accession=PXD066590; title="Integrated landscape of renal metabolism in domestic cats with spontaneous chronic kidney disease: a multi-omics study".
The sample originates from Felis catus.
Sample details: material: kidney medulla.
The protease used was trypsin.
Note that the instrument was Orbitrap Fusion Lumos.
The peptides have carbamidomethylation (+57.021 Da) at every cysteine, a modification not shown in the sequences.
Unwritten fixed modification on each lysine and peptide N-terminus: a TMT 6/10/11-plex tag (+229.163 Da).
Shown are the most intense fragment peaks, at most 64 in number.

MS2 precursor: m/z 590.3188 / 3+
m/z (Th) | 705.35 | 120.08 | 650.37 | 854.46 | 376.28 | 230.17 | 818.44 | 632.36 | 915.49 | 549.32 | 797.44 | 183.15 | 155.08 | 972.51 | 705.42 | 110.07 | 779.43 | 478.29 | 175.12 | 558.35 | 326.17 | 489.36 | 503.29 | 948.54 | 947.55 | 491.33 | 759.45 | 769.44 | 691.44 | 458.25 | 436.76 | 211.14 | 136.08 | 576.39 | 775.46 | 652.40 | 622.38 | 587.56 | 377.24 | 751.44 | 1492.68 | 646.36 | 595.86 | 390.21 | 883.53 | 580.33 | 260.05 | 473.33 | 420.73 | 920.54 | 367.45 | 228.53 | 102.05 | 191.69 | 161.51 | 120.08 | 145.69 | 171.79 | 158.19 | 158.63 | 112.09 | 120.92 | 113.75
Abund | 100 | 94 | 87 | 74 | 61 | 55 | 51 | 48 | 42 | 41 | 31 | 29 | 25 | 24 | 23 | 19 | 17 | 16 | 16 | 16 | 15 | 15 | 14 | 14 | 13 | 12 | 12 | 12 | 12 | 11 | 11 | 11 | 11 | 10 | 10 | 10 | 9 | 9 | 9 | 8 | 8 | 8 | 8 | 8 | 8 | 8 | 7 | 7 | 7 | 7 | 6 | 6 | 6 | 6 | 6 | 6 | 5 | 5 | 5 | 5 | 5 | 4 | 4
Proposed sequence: FTATFGPLDSLNTR, 99%
PTMs: only the fixed ones; Mass error: -0.7 ppm; Bond coverage: 11 of 13; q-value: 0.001; Source protein: pyruvate carboxylase (PC, A0ABI8ASF2); Location: 1088-1101; Neutral mass: 1767.935 Da; Stretches of unproven order: D9-S10, N12-T13
Annotated peaks: [(112.09, "R-NH3 immonium"), (120.08, "F immonium"), (155.08, "int. GP"), (175.12, "y1"), (183.15, "int. PL-CO"), (211.14, "int. PL"), (230.17, "whole tag"), (326.17, "int. PLD"), (377.24, "b1"), (390.21, "y3"), (458.25, "y8++"), (478.29, "b2"), (503.29, "y4"), (549.32, "b3"), (622.38, "a4"), (632.36, "b4-H2O"), (650.37, "b4"), (705.35, "y6"), (769.44, "a5"), (779.43, "b5-H2O"), (797.44, "b5"), (818.44, "y7"), (854.46, "b6"), (915.49, "y8"), (972.51, "y9")]